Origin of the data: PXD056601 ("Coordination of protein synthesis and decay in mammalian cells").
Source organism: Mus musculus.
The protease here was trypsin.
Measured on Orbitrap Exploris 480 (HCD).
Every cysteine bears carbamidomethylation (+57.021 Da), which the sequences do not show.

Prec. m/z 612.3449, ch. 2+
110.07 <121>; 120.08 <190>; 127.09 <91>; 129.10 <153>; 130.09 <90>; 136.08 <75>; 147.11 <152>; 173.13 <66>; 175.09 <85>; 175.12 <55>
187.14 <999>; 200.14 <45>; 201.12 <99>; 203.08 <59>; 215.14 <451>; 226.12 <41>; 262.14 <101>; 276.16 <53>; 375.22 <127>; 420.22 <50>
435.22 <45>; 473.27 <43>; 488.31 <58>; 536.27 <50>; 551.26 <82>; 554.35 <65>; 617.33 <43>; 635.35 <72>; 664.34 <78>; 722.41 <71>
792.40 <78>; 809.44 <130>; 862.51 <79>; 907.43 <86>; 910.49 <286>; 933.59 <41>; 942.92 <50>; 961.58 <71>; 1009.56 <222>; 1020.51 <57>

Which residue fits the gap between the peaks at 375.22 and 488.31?
A difference of 113.09 is observed; it matches leucine or isoleucine (L/I), residue mass 113.08.

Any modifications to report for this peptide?
No modification to report.

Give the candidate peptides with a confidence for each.
TLVTSSFLVEK
Assignment confidence: almost certain

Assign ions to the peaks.
a2 = 187.14; b2 = 215.14; y8 = 910.49; y9 = 1009.56; immonium F = 120.08; y1-H2O = 129.10; y1 = 147.11; y7 = 809.44; y3 = 375.22; internal VT = 201.12; y1-NH3 = 130.09; y6 = 722.41; internal VT-CO = 173.13; y4 = 488.31; y2 = 276.16; internal SSFL = 435.22

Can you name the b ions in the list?
b2.

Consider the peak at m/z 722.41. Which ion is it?
The ion y6 accounts for m/z 722.41: the last 6 residues (SFLVEK), charge 1+.

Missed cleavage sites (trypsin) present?
The peptide contains none.

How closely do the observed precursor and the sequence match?
Error -4.6 ppm vs. calculated m/z 612.3477.